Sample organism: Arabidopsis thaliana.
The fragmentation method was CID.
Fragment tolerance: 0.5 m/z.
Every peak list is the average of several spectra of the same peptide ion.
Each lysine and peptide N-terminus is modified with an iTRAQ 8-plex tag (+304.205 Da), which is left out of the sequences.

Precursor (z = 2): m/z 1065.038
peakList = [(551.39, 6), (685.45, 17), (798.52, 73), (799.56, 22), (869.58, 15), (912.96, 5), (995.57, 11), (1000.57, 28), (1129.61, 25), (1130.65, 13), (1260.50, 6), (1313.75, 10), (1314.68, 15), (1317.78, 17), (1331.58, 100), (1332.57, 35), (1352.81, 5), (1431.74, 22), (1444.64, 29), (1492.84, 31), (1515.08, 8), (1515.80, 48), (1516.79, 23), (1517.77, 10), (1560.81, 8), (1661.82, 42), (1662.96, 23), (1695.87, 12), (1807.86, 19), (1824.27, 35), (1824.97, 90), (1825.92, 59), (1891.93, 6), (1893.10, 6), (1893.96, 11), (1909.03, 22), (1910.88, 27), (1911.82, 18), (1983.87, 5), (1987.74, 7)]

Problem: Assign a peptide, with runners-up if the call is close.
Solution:
- YTENGMSEDLAYK	0.99

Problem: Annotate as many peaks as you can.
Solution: b2-H2O = 551.39 | y3 = 685.45 | y4 = 798.52 | y4 iso1 = 799.56 | b5 = 869.58 | b6 = 1000.57 | y7 = 1129.61 | y7 iso1 = 1130.65 | y8 = 1260.50 | b9-NH3 = 1314.68 | y9 = 1317.78 | b9 = 1331.58 | b9 iso1 = 1332.57 | y10 = 1431.74 | b10 = 1444.64 | b11 = 1515.80 | b11 iso1 = 1516.79 | y11 = 1560.81 | y12 = 1661.82 | y12 iso1 = 1662.96

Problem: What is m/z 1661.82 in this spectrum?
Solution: The annotation at m/z 1661.82 is y12, which stands for the last 12 residues (TENGMSEDLAYK), charge 1+.

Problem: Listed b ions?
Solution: b5, b6, b9, b10 and b11.

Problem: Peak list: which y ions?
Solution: y3, y4, y7, y8, y9, y10, y11 and y12.